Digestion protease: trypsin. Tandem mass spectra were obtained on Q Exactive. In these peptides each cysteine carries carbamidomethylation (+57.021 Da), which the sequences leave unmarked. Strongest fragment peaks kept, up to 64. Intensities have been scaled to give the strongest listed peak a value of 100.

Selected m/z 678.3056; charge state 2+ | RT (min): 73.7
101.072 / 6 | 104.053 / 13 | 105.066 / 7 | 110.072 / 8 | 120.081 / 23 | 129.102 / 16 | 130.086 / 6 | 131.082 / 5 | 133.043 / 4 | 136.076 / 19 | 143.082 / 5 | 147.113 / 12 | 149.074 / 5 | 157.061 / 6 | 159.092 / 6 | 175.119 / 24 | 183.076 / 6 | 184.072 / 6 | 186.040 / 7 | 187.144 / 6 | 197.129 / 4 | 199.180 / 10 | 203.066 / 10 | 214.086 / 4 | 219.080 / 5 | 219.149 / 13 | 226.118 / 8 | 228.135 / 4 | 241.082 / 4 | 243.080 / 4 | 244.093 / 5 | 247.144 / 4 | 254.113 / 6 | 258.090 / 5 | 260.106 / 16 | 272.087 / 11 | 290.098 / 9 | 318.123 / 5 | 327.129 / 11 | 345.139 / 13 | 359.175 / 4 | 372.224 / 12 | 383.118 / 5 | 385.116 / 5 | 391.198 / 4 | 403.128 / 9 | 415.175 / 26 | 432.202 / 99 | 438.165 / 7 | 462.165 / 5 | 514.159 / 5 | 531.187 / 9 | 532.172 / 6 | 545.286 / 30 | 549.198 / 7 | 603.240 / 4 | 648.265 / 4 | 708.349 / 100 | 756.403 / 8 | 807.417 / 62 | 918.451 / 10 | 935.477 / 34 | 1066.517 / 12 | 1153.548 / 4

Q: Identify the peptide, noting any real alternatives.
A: SN(+0.98)SMQVYIPCR (strong)

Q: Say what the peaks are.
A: 101.072: immonium Q, 104.053: immonium M, 133.043: immonium C(cam), 136.076: immonium Y, 175.119: y1, 186.040: b2-NH3, 203.066: b2, 219.080: int SM, 228.135: int QV, 258.090: int PC, 260.106: int MQ, 272.087: b3-H2O, 290.098: b3, 318.123: y2-NH3, 359.175: int MQV, 391.198: int QVY, 403.128: b4-H2O, 415.175: y3-NH3, 432.202: y3, 462.165: int N(+0.98)SMQ, 531.187: b5-H2O, 532.172: b5-NH3, 545.286: y4, 549.198: b5, 648.265: b6, 708.349: y5, 807.417: y6, 918.451: y7-NH3, 935.477: y7, 1066.517: y8, 1153.548: y9

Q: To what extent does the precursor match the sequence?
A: Calculated m/z 678.3078 implies an error of -3.2 ppm.

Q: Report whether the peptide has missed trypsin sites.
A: Missed cleavages: none.

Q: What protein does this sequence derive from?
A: 1,4-alpha-glucan branching enzyme (gbe1b, A0A8C4IFB1), residues 665 to 675.

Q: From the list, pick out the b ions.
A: b2, b3, b5 and b6.